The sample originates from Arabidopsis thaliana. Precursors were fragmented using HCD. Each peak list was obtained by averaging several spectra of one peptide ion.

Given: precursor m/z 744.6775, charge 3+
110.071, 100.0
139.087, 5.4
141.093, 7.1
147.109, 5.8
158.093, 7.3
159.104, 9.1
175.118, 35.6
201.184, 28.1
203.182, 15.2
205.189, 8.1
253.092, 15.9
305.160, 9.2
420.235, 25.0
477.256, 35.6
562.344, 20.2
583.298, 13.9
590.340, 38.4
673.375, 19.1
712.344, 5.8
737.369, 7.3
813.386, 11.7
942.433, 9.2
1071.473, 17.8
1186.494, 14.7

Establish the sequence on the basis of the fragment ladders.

The precursor's neutral mass is 2231.011 Da, given m/z 744.6775 and charge 3+.

y ions: C-terminus first, starting mass water plus a proton (19.018):
y1 175.118: +156.100 = R
y? 583.298: +408.180 = a gap, not read here
y? 712.344: +129.046 = E
y? 813.386: +101.042 = T
y? 942.433: +129.047 = E
y? 1071.473: +129.040 = E
y? 1186.494: +115.021 = D
The gap from the last y ion to the whole peptide (MH+) is 1045.52, which corresponds to a gap, not read here

b series, read from the N-terminus, beginning at a proton (1.007):
b1 420.235: +419.228 = D with the terminal +304.21
b2 477.256: +57.021 = G
b3 590.340: +113.084 = L/I
b4 737.369: +147.029 = M(+15.99)

Given the precursor mass, the b ion at 737.369 and the y ion at 1186.494 break bonds that are 309.16 apart: a gap, not read here

What the steps support is [iTRAQ8plex]-DGLM[Oxidation](309.16 Da)DEETE(408.180 Da)R; they leave the rest open. L = Leu or Ile.

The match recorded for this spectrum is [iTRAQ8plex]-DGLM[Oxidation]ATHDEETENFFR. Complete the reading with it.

309.16: ATH, 309.144 by calculation
408.180: NFF, 408.180 by calculation
Calculated mass 2231.011 Da; observed 2231.011 Da.

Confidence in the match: very high, 99%
Fragment ions: 110.071 is Imm-H, 590.340 is b3, 477.256 is b2, 175.118 is y1, 420.235 is b1, 562.344 is a3, 673.375 is b4-CH4SO, 1071.473 is y8, 253.092 is int(HD), 1186.494 is y9, 583.298 is y4, 813.386 is y6, 942.433 is y7, 305.160 is y2-NH3, 158.093 is y1-NH3, 737.369 is b4, 712.344 is y5